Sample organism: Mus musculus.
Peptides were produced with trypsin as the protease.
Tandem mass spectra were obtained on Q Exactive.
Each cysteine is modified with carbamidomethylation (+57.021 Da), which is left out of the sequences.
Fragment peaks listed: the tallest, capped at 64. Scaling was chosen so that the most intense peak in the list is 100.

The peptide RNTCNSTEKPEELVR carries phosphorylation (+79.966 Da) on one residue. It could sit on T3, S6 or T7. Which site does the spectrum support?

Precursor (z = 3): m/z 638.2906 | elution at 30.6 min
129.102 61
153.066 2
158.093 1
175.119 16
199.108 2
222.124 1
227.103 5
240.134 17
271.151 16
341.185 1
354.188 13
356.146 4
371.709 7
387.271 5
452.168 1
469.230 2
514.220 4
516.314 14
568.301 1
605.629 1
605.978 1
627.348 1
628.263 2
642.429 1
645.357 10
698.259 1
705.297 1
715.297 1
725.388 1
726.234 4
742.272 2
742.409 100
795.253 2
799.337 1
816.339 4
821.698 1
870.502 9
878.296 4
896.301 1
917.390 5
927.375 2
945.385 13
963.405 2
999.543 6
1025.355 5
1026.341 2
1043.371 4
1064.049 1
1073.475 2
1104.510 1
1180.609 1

The modified residue is T3: RNT[Phospho]CNSTEKPEELVR. Placement on T3 fits b3 at 452.168 and b5 at 726.234; placement on S6 does not. The ion evidence from b3 at 452.168 and b5 at 726.234 matches a modified T3 and not a modification on T7.

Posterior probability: 0.99
Ions assigned:
158.093  y1-NH3
175.119  y1
199.108  int. PE-CO
227.103  int. PE
271.151  b2
354.188  b3-H3PO4
356.146  int. PEE
371.709  y6^2
387.271  y3
452.168  b3
469.230  int. PEEL
514.220  b4-H3PO4
516.314  y4
568.301  int. PEELV
605.629  prec-H3PO4^3
627.348  y5-H2O
628.263  b5-H3PO4
645.357  y5
715.297  b6-H3PO4
725.388  y6-NH3
726.234  b5
742.409  y6
795.253  b6-H2O
816.339  b7-H3PO4
870.502  y7
896.301  b7-H2O
945.385  b8-H3PO4
999.543  y8
1025.355  b8-H2O
1026.341  b8-NH3
1073.475  b9-H3PO4